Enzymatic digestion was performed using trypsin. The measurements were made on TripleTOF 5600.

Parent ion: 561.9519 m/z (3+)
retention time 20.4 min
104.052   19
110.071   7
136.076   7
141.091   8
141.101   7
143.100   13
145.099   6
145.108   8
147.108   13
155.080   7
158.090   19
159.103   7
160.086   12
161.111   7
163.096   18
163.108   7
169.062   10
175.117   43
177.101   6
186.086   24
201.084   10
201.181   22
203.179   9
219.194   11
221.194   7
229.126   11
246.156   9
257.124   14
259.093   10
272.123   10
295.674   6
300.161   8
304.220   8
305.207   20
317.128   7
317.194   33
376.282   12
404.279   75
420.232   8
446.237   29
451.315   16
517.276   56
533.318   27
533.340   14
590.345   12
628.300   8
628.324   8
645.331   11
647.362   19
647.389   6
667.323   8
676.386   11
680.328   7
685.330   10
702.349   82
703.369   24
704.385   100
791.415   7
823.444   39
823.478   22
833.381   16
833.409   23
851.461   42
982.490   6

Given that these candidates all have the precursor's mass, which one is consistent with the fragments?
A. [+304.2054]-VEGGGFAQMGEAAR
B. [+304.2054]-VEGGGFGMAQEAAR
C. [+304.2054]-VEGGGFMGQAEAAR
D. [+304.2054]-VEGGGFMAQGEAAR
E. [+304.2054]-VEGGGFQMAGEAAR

Choice C, [+304.2054]-VEGGGFMGQAEAAR.

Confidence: 99%
Peak labels:
104.052,M immonium
158.090,y1-NH3
159.103,y3 2+
175.117,y1
186.086,internal GQ
201.084,internal AE
229.126,y2-NH3
246.156,y2
257.124,internal GQA
272.123,internal AEA
317.128,internal MGQ
317.194,y3
376.282,a1
404.279,b1
446.237,y4
517.276,y5
533.318,b2
590.345,b3
628.300,y6-NH3
645.331,y6
647.362,b4
685.330,y7-NH3
702.349,y7
704.385,b5
833.381,y8
851.461,b6
982.490,b7